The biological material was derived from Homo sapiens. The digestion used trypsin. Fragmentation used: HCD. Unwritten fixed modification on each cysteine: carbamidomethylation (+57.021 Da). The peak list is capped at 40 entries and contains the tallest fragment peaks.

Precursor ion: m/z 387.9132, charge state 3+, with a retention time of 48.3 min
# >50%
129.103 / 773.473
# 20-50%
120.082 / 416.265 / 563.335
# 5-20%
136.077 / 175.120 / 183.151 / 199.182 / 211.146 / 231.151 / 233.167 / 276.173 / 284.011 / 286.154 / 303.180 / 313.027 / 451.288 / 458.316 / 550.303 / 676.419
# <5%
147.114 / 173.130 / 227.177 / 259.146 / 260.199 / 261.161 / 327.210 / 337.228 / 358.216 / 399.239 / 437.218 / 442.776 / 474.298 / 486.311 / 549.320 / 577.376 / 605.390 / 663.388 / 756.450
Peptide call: IFKPLFLQR
Assignment confidence: 99%
Mods: none
Chemical formula: C58H92N14O11
Precursor mass error: +9.3 ppm
Share of listed intensity explained: 64%
Bond coverage: 7 of 8
Source protein: FAST kinase domain-containing protein 3, mitochondrial (FASTKD3, Q14CZ7)
Residues: 469-477
Taxon: Homo sapiens
Measured neutral mass: 1160.718 Da
Residues whose order the peaks leave open: I1-F2
Marked peaks: 120.082 [immonium F], 175.120 [y1], 183.151 [internal-PL-CO], 211.146 [internal-PL], 233.167 [a2], 261.161 [b2], 276.173 [internal-FK], 286.154 [y2-NH3], 303.180 [y2], 358.216 [internal-PLF], 399.239 [y3-NH3], 416.265 [y3], 442.776 [y7-NH3²⁺], 451.288 [y7²⁺], 458.316 [a4], 486.311 [b4], 563.335 [y4], 676.419 [y5], 756.450 [y6-NH3], 773.473 [y6]